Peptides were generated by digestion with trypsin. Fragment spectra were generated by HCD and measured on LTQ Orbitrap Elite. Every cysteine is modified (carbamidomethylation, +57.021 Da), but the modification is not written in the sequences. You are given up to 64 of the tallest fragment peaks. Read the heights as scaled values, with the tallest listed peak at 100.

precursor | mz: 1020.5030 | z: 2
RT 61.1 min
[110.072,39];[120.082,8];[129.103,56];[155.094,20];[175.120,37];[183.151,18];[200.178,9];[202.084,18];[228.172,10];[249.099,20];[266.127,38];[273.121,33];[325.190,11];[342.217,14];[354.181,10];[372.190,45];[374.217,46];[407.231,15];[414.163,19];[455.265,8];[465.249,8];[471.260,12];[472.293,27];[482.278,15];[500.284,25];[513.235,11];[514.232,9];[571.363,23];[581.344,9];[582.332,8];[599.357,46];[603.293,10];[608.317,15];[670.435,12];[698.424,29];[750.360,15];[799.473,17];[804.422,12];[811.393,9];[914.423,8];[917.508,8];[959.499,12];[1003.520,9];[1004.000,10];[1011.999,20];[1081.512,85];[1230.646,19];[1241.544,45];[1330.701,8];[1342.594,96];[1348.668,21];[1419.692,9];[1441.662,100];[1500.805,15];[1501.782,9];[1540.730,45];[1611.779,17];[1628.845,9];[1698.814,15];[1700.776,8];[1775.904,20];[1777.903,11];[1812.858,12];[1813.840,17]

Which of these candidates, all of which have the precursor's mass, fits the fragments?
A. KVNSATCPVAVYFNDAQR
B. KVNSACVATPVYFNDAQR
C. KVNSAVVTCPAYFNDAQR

Choice C (KVNSAVVTCPAYFNDAQR). Matched ions (b and y): 11 for A, 11 for B and 19 for C.

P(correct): 0.99
Peak labels: imm. F 120.08, y1 175.12, a2 200.18, int NS 202.08, b2 228.17, int NSA 273.12, b3-NH3 325.19, b3 342.22, int VNSA 372.19, y3 374.22, a5 472.29, b5-H2O 482.28, b5 500.28, a6 571.36, b6-H2O 581.34, b6-NH3 582.33, b6 599.36, y5 603.29, b7 698.42, y6 750.36, b8 799.47, b9 959.50, precursor-NH3++ 1012.00, y9 1081.51, y10 1241.54, y11 1342.59, y12 1441.66, y13 1540.73, y14 1611.78, y15 1698.81, y16 1812.86